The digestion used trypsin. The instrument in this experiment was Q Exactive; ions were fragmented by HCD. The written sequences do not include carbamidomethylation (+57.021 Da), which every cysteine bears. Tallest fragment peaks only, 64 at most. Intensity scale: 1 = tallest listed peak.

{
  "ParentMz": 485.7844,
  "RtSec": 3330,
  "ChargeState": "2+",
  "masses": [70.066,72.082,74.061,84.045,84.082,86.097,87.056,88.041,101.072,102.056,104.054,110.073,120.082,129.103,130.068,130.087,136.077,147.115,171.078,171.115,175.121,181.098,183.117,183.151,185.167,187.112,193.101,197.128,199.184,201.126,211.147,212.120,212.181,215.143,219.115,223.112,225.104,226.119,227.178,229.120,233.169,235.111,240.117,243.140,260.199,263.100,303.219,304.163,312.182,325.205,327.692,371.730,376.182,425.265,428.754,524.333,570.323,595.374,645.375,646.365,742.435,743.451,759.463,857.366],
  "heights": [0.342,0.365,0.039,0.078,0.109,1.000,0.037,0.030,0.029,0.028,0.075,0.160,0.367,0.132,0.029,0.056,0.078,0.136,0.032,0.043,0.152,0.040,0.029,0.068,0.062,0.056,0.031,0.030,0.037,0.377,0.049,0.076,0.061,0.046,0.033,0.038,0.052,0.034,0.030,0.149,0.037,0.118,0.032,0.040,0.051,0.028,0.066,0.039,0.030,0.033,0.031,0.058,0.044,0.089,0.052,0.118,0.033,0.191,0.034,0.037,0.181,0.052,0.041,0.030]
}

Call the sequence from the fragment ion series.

The precursor m/z of 485.7844 at charge 2+ translates to a neutral mass of 969.554 Da.

Take water plus a proton (19.018) as the start and read the y series from the C-terminus:
y1 175.121: +156.103 = R
y2 312.182: +137.061 = H
y3 425.265: +113.083 = L/I
y4 524.333: +99.068 = V
y5 595.374: +71.041 = A
y6 742.435: +147.061 = F
MH+ minus the last y ion: 228.13 = a gap that may be D + L/I, or E + V (this step gives no order)

Sequence with mass gaps: (228.13 Da)FAVLHR. I and L are not distinguished.

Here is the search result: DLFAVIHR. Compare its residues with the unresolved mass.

228.13 = DL (calculated 228.111)
The whole peptide comes to 969.540 Da, against 969.554 measured.

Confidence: 99%
Ion assignments:
72.08	immonium V
86.10	immonium L/I
88.04	a1
110.07	immonium H
120.08	immonium F
171.12	AV internal
175.12	y1
201.13	a2
219.12	FA internal
229.12	b2
312.18	y2
371.73	y6 2+
425.27	y3
524.33	y4
595.37	y5
742.44	y6